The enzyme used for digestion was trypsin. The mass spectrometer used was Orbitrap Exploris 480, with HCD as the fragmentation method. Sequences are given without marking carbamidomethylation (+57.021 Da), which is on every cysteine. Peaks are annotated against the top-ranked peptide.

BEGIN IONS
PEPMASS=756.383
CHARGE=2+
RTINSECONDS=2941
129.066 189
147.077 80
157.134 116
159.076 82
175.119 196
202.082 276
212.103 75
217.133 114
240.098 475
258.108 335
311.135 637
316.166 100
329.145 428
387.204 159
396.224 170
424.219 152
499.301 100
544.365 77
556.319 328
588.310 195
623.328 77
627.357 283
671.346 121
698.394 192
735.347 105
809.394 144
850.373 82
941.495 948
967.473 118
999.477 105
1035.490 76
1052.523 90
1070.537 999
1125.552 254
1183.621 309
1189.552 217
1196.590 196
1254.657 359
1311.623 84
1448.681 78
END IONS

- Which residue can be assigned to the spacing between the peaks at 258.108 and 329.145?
  Gap of 71.037 observed, consistent with residue mass 71.037 for alanine (A).

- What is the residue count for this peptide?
  Residue count: 14.

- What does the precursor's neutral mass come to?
  The m/z less the proton mass (1.00728), all multiplied by 2, is 1510.751 Da.

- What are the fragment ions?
  y_1 (175.119) | y_4 (499.301) | y_5 (556.319) | y_6 (627.357) | y_7 (698.394) | y_9 (941.495) | y_10 (1070.537) | y_11 (1183.621) | y_12 (1254.657) | b_2 (258.108) | b_3 (329.145) | y_10-H2O (1052.523) | b_2-H2O (240.098) | b_3-H2O (311.135) | b_4-H2O (424.219) | internal GA (129.066) | internal PN (212.103)

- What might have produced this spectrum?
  {"EQAIEWGAAGPNLR": "99%"}

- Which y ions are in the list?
  y1, y4, y5, y6, y7, y9, y10, y11 and y12.